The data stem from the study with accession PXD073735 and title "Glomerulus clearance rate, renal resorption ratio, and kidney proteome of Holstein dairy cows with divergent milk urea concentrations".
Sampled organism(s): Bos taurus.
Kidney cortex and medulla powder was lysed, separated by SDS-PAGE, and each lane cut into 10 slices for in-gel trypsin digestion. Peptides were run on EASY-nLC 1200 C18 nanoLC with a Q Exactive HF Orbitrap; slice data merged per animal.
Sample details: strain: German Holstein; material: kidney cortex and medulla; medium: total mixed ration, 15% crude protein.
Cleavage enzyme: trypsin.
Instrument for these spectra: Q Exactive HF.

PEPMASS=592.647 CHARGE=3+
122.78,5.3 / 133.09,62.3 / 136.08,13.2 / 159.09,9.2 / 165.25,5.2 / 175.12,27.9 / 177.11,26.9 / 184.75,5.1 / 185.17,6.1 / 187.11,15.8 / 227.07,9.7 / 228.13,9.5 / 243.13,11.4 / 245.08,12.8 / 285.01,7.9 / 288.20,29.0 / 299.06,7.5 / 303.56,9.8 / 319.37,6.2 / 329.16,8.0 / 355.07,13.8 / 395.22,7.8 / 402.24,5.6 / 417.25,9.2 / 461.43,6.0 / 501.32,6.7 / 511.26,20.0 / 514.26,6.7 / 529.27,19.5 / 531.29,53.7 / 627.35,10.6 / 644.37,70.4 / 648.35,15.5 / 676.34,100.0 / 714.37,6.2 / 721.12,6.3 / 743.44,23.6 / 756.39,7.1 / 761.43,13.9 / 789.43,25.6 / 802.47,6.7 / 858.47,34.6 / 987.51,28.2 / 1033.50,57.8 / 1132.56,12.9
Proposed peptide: RGDVTFLEDVLNEIR (prob. 99%)
Mods: none | Theoretical neutral mass: 1774.9214 Da | Share of listed intensity explained: 72% | Protein's organism: Bos taurus | Measured neutral mass: 1774.919 Da
Annotated peaks:
b6: 676.34
y5: 644.37
b9: 1033.50
y4: 531.29
y7: 858.47
y2: 288.20
y8: 987.51
y1: 175.12
b7: 789.43
y6: 743.44
b5-18: 511.26
b5: 529.27
a6: 648.35
a7: 761.43
b10: 1132.56
int. ED: 245.08
int. LE: 243.13
y5-17: 627.35
int. ED-18: 227.07
int. LN: 228.13
y3: 417.25
b3: 329.16
b7^2: 395.22
y4-17: 514.26